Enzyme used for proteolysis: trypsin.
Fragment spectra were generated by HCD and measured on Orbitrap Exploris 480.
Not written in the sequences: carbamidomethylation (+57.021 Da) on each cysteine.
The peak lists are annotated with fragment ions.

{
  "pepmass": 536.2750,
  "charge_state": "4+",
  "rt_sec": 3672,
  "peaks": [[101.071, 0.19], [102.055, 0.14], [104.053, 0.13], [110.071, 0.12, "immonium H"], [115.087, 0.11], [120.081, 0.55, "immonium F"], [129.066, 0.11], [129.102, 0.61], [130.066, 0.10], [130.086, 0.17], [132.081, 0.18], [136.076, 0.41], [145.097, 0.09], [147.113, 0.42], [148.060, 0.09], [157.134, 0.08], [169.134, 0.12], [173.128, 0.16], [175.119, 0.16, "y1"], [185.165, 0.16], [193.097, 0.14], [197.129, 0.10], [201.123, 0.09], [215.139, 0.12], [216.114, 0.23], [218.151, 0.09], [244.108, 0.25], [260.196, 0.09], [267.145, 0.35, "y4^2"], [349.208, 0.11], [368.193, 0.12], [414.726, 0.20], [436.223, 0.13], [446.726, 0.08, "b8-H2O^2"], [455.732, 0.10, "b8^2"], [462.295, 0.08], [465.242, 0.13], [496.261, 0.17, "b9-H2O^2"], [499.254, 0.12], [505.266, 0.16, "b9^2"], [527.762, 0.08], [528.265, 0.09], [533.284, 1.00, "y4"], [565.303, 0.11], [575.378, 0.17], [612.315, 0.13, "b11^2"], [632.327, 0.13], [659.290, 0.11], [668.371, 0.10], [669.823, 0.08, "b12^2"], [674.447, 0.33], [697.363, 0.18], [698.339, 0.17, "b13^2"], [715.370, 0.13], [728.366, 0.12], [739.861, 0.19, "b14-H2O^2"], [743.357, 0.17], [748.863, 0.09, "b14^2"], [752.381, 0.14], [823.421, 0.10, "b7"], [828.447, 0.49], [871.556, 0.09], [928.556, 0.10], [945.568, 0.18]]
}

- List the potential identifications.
  KVCNAHISVVDDGTIPFNR, probability 99%

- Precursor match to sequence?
  Computed m/z 536.2745, giving +1.0 ppm error.

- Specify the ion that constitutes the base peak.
  m/z 533.284 is assigned as y4, that is, the last 4 residues (PFNR), charge 1+.

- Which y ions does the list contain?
  y1 and y4.